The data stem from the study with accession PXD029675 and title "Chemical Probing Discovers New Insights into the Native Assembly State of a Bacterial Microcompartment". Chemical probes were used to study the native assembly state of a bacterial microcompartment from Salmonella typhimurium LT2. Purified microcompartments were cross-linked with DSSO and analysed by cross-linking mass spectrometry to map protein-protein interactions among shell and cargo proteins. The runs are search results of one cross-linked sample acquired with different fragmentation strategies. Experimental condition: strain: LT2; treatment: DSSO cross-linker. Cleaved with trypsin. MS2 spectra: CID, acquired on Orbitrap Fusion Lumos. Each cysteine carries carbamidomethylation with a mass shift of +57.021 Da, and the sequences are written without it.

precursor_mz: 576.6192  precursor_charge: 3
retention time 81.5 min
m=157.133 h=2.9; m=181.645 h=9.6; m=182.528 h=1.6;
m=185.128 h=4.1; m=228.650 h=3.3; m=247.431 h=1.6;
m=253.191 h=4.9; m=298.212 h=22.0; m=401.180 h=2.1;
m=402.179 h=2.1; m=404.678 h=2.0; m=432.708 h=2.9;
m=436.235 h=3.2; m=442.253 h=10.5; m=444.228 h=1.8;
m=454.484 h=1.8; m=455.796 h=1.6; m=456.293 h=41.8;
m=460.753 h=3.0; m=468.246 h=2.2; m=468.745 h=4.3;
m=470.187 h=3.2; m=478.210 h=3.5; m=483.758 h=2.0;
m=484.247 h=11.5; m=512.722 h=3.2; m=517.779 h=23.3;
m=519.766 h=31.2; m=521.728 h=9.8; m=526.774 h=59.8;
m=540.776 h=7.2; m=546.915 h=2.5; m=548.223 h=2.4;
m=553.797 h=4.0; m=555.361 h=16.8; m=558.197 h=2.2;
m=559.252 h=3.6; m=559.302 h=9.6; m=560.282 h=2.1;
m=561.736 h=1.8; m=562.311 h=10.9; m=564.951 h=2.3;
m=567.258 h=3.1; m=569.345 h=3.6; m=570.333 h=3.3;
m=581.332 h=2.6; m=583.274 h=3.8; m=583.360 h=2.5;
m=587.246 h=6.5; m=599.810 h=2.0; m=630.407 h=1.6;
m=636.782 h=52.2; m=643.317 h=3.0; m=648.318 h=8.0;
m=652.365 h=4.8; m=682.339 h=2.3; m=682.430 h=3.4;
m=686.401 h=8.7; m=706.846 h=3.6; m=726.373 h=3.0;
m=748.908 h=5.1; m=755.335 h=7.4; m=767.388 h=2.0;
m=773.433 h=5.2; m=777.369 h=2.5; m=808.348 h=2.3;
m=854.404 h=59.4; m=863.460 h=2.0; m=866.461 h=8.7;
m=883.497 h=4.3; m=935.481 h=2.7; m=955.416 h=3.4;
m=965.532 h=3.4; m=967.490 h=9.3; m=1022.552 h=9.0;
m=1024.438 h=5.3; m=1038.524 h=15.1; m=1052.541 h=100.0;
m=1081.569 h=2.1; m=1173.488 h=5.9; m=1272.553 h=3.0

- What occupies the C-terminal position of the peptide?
  R, that is, arginine.

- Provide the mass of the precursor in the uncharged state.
  1726.836 Da, which is the difference m/z − 1.00728 multiplied by 3.

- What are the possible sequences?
  MQALGFCFSMVPAIR
Confidence: 0.99

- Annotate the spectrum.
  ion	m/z
y4++	228.650
b4+	444.228
y4+	456.293
y8++	460.753
y5+	555.361
b6+	648.318
y6+	686.401
y7+	773.433
b7+	808.348
b8+	955.416
b9-H2O+	1024.438
b10+	1173.488
b11+	1272.553

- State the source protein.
  Mannose-specific enzyme IID (manZ, Q8ZP02, Salmonella typhimurium), residues 40 to 54 (not unique: other genes encoding it, 9).

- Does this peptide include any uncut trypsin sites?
  The peptide contains none.

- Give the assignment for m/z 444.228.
  At m/z 444.228: b4+, corresponding to the first 4 residues (MQAL), charge 1+.

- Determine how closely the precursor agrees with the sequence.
  Calculated m/z 576.6192 implies an error of 0.0 ppm.